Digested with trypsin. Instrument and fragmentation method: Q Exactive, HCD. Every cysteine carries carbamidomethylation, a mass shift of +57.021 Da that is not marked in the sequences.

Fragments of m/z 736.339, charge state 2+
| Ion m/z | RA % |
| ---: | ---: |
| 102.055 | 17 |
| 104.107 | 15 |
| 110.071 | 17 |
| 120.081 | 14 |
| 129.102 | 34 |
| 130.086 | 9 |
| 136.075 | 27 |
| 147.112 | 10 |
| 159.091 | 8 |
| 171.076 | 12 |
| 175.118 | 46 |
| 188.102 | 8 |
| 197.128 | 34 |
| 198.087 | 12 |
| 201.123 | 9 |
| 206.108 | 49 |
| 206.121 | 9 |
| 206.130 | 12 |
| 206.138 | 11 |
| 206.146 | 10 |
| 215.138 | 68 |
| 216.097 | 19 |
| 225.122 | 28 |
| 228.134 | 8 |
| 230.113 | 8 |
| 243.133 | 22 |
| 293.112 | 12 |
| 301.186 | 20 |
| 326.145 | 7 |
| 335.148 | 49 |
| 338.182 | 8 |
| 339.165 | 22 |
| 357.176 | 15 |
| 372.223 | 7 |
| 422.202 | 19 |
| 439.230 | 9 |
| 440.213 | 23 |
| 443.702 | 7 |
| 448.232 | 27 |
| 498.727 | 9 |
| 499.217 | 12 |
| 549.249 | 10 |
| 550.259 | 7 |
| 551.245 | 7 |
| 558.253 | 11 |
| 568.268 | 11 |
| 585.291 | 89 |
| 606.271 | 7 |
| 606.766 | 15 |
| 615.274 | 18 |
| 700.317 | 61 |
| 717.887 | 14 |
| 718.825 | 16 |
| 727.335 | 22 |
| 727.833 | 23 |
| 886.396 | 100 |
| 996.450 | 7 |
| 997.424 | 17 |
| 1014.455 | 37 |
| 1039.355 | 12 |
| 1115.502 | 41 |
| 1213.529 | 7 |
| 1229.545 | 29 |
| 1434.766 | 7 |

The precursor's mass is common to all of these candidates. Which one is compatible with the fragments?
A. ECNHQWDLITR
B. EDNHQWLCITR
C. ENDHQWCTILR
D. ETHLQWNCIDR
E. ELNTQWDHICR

Answer: E

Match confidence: 99%
Ion assignments: 175.118 [y1+], 335.148 [y2+], 448.232 [y3+], 585.291 [y4+], 700.317 [y5+], 886.396 [y6+], 443.702 [y6++], 1014.455 [y7+], 1115.502 [y8+], 558.253 [y8++], 1229.545 [y9+], 615.274 [y9++], 243.133 [b2+], 357.176 [b3+], 996.450 [y7-H2O+], 997.424 [y7-NH3+], 498.727 [y7-H2O++], 499.217 [y7-NH3++], 549.249 [y8-H2O++], 606.271 [y9-H2O++], 606.766 [y9-NH3++], 225.122 [b2-H2O+], 339.165 [b3-H2O+], 440.213 [b4-H2O+], 568.268 [b5-H2O+], 102.055 [a1+], 215.138 [a2+], 727.335 [precursor-H2O++], 188.102 [internal-NT-CO], 198.087 [internal-NT-H2O], 216.097 [internal-NT], 228.134 [internal-LN], 230.113 [internal-TQ], 110.071 [imm. H], 159.091 [imm. W], 727.833 [precursor-H2O++ 13C]